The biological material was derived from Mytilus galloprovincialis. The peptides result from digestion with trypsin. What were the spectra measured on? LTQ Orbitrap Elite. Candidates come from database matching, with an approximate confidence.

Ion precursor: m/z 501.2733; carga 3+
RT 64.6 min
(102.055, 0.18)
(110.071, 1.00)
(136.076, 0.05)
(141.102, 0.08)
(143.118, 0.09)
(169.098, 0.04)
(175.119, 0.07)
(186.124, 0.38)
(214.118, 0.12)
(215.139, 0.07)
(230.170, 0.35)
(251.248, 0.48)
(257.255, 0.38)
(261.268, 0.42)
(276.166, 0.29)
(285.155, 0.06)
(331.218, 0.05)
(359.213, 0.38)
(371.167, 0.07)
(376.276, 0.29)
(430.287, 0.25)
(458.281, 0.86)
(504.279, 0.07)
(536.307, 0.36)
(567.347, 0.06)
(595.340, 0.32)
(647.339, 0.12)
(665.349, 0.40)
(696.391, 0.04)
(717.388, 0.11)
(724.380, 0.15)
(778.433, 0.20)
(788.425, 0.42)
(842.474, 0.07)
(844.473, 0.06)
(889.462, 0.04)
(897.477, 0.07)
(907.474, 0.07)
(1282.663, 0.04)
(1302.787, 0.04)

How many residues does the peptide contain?
Number of residues: 8.

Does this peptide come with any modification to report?
Yes - a TMT 6/10/11-plex tag on the N-terminus, carbamidomethylation on C7 and a TMT 6/10/11-plex tag on K8.

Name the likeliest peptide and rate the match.
(+229.16)-EVHELEC(+57.02)K(+229.16)
P(correct): 99%

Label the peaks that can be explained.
{"imm(H)": 110.071, "b2": 458.281, "y3": 665.349, "b1": 359.213, "y2": 536.307, "whole tag": 230.170, "b3": 595.340, "y1": 376.276, "a2": 430.287, "y4": 778.433, "imm(E)": 102.055, "b4": 724.380, "y3-H2O": 647.339, "y5": 907.474, "a3": 567.347, "a1": 331.218, "y5-H2O": 889.462, "a4": 696.391}

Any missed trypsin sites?
No.

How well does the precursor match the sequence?
Using the theoretical m/z of 501.2743, one obtains an error of -2.1 ppm.

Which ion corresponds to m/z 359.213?
It is b1 at m/z 359.213: the first residue (E), charge 1+.